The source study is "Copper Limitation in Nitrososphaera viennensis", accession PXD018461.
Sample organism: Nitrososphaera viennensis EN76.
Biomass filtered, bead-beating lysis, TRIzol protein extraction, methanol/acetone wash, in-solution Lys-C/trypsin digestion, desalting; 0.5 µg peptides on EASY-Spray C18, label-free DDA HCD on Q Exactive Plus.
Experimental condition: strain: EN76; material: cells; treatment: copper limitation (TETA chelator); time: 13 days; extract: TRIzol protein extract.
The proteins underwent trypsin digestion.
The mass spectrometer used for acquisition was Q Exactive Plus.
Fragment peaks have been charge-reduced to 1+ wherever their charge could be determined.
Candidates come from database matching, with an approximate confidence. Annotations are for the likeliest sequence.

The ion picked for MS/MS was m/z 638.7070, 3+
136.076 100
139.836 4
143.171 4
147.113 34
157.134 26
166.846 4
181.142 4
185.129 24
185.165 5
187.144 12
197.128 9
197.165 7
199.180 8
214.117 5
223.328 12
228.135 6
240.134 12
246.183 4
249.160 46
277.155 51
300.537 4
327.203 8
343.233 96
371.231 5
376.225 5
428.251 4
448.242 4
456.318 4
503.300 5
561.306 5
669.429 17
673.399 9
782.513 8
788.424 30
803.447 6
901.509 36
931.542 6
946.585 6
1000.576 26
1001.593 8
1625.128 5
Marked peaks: y1 at 147.113; y2 at 246.183; y3 at 343.233; y4 at 456.318; y6 at 669.429; y7 at 782.513; b2 at 185.129; a2 at 157.134; int PV at 197.128; int NV at 214.117; int LN at 228.135; int YL-CO at 249.160; int YL at 277.155; int LNV at 327.203; int AIDK at 428.251; Imm-Y at 136.076
Rank 1: LAIDKATNAAYLNVIPVK (highly likely)
Formula: C88H148N22O25; Theoretical neutral mass: 1913.0986 Da; Share of listed intensity explained: 66%; Backbone bonds with an ion: 7 of 17; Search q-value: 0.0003; From protein: Small ribosomal subunit protein uS5 (rps5p, A0A060HQ02); Position in protein: 102-119; Taxon: Nitrososphaera viennensis